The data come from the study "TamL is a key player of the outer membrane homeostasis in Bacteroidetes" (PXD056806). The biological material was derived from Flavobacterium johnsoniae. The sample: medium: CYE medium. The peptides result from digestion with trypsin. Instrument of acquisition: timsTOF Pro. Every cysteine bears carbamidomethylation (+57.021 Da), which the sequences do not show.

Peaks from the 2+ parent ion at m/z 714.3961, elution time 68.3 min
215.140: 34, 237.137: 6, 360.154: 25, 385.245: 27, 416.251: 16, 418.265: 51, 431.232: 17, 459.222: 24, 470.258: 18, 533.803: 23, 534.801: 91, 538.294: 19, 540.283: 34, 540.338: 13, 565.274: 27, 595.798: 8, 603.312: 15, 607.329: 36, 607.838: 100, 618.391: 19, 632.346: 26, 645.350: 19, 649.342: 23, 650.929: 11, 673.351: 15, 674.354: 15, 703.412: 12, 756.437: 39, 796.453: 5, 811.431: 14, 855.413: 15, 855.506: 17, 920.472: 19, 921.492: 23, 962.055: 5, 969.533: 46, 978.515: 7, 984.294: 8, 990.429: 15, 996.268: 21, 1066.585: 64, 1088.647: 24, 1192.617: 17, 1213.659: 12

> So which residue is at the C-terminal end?
K, lysine.

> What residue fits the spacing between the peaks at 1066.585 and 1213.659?
The distance between the peaks is 147.074, which fits the residue mass of phenylalanine (F), 147.068.

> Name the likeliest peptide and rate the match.
TLFPDVHSLSIAK, 0.99

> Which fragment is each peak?
418.265	y4
618.391	y6
969.533	y9
1066.585	y10
533.803	y10^2+
1213.659	y11
607.329	y11^2+
215.140	b2
673.351	b6
540.283	b10-H2O^2+
1192.617	b11-H2O
632.346	b12-H2O^2+
360.154	FPD internal
385.245	LSIA internal
459.222	FPDV internal

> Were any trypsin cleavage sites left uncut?
The peptide contains none.